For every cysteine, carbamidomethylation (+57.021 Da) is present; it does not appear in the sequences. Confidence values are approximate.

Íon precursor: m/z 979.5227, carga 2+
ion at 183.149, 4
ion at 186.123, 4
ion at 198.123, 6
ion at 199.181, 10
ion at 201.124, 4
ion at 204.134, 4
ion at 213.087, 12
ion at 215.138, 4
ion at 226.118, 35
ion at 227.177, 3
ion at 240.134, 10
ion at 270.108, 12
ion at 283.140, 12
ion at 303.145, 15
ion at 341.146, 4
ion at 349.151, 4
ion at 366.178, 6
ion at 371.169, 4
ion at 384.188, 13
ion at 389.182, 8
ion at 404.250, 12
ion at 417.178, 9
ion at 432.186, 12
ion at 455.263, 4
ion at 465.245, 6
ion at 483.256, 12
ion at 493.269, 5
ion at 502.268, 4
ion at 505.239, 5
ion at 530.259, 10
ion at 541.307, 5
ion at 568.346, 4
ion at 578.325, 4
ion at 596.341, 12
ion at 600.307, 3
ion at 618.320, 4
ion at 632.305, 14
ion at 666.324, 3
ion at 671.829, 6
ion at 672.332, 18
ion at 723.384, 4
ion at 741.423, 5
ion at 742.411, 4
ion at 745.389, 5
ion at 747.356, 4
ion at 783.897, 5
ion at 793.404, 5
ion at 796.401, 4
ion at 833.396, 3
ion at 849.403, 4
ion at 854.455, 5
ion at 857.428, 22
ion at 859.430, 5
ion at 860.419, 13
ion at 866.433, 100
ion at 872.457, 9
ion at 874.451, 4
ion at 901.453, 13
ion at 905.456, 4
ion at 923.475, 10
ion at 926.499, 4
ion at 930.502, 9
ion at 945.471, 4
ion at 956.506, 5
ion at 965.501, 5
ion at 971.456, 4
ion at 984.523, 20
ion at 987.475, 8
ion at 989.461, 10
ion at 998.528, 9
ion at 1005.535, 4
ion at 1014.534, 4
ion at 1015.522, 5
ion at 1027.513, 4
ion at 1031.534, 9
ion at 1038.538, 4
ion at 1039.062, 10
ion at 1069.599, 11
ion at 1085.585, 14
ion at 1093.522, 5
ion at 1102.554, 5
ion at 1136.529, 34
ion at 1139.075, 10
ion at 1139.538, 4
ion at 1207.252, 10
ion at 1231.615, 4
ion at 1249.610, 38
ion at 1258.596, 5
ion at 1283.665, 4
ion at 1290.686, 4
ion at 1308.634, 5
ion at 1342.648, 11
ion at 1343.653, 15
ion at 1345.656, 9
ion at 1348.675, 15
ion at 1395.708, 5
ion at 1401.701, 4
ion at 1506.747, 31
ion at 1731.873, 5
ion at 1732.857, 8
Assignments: y2 303.15, y3 432.19, y5 632.31, y6 745.39, y7 860.42, y8 989.46, y9 1136.53, y10 1249.61, y11 1348.68, y13 1506.75, y15 1731.87, y15^2+ 866.43, b2 227.18, y8-18 971.46, y10-18 1231.62, y15-18^2+ 857.43, a2 199.18, internal-PQG 283.14, internal-PQGT 384.19, internal-PQGTV 483.26, internal-PQGTVI 596.34
Interpretation: LLPQGTVIFEDISIEHF
Match confidence: 0.99
Calculated monoisotopic mass: 1957.0197 Da
Precursor error: +5.7 ppm
Bonds covered: 11 of 16
Protein: Cold shock domain-containing protein E1 (CSDE1, O75534)
Protein positions: 247-263
Species: Homo sapiens

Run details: Source organism: Homo sapiens. Conditions of this sample: run type: fraction series; material: cell lysate tryptic digest; method: 2D SCX-RP UHPLC-MS/MS, long gradients; fraction: SCX 500 mM salt step. The peptide ions were fragmented by HCD.